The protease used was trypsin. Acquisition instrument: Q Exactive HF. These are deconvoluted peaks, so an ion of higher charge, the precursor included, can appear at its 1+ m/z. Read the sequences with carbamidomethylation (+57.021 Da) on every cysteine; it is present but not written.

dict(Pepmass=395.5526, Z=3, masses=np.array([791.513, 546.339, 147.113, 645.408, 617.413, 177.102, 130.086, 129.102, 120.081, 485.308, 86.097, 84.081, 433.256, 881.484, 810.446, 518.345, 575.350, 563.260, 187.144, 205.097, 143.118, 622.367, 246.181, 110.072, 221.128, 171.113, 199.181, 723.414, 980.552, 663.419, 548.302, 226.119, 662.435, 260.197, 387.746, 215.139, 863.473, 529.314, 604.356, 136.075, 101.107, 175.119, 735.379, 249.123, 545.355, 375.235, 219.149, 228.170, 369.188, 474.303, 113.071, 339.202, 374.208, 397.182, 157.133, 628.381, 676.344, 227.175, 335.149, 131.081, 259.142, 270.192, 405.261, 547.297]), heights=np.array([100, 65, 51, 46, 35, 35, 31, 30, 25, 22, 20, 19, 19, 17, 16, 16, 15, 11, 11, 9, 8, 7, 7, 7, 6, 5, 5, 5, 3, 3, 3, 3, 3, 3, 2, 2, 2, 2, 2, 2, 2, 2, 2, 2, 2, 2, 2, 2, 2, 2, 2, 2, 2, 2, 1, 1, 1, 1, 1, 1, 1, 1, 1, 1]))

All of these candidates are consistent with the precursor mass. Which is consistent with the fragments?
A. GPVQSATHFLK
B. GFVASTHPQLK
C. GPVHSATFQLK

Answer: B
Ion types: b and y; matched: 2 for A, 9 for B and 2 for C.

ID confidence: 0.99
Peak labels: {"immonium K-NH3": 84.081, "immonium L/I": 86.097, "immonium K": 101.107, "immonium H": 110.072, "immonium F": 120.081, "y1-H2O": 129.102, "y1-NH3": 130.086, "y1": 147.113, "a2": 177.102, "b2": 205.097, "y2": 260.197, "int(PQL)": 339.202, "int(ASTH)": 397.182, "y4": 485.308, "y5": 622.367, "y6": 723.414, "y7": 810.446, "y8-H2O": 863.473, "y8": 881.484, "y9": 980.552}